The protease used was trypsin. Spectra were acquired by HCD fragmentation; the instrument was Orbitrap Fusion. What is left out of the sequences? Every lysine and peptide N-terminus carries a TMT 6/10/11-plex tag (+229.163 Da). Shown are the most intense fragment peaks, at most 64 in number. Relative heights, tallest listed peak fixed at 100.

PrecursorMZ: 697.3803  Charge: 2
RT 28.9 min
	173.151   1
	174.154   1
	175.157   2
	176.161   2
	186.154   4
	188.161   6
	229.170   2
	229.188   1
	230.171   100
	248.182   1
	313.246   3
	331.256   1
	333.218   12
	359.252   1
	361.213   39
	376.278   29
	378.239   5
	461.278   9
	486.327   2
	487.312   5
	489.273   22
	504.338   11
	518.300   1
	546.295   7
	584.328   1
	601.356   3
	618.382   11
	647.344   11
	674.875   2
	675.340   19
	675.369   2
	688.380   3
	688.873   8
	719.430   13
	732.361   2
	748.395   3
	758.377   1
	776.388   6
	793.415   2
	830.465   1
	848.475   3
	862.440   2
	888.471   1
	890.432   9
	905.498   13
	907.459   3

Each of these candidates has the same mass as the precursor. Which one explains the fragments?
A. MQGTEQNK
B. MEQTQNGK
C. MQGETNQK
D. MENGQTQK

MQGETNQK, labeled C. b and y ions that find a matching peak: 9 for A, 2 for B, 12 for C and 4 for D.

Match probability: 0.99
Fragment annotation: 230.171 [intact tag], 333.218 [a1], 359.252 [y1-NH3], 361.213 [b1], 376.278 [y1], 461.278 [a2], 486.327 [y2-H2O], 487.312 [y2-NH3], 489.273 [b2], 504.338 [y2], 518.300 [a3], 546.295 [b3], 601.356 [y3-NH3], 618.382 [y3], 647.344 [a4], 675.340 [b4], 688.380 [parent-H2O(2+)], 688.873 [parent-NH3(2+)], 719.430 [y4], 748.395 [a5], 758.377 [b5-H2O], 776.388 [b5], 830.465 [y5-H2O], 848.475 [y5], 862.440 [a6], 888.471 [y6-NH3], 890.432 [b6], 905.498 [y6]